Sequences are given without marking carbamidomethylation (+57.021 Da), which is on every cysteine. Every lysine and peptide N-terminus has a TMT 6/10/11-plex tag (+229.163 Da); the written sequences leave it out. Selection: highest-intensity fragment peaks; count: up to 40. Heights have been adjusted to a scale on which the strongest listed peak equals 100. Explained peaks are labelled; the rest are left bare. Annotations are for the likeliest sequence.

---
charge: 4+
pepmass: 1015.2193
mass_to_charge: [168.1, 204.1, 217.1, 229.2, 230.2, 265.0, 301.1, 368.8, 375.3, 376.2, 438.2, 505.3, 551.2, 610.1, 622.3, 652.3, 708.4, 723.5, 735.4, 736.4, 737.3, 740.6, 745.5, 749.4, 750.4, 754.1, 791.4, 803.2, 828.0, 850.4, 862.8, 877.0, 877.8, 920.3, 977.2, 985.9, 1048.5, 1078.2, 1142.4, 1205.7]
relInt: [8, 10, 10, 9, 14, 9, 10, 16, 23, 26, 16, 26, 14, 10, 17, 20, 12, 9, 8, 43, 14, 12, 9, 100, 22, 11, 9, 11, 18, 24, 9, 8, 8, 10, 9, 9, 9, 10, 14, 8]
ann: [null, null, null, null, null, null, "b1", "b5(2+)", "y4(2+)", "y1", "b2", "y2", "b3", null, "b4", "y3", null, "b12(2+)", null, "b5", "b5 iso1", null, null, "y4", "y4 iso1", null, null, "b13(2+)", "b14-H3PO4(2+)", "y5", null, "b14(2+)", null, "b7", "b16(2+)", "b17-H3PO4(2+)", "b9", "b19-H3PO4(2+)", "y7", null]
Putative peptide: AHIANPSGAS(+79.97)TECFVTDNADGTYQVEYTPFEK
How sure: more likely than not
Alternative assignments: AHIANPSGAST(+79.97)ECFVTDNADGTYQVEYTPFEK (less likely); AHIANPS(+79.97)GASTECFVTDNADGTYQVEYTPFEK (less likely)
The site of the modification is ambiguous.
From protein: Filamin-B (FLNB, O75369); Position in protein: 1268-1299; Taxon: Homo sapiens; Observed mass: 4056.848 Da

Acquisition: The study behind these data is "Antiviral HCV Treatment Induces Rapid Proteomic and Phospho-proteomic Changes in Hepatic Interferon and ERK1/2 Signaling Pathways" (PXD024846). The specimen is from Homo sapiens. Experimental condition: material: liver biopsy; clinical group: chronic hepatitis C virus infection; treatment: before and after direct-acting antiviral therapy mixed in TMT plex. Recorded on Orbitrap Fusion. MS2 resolution: low (0.5 m/z tolerance).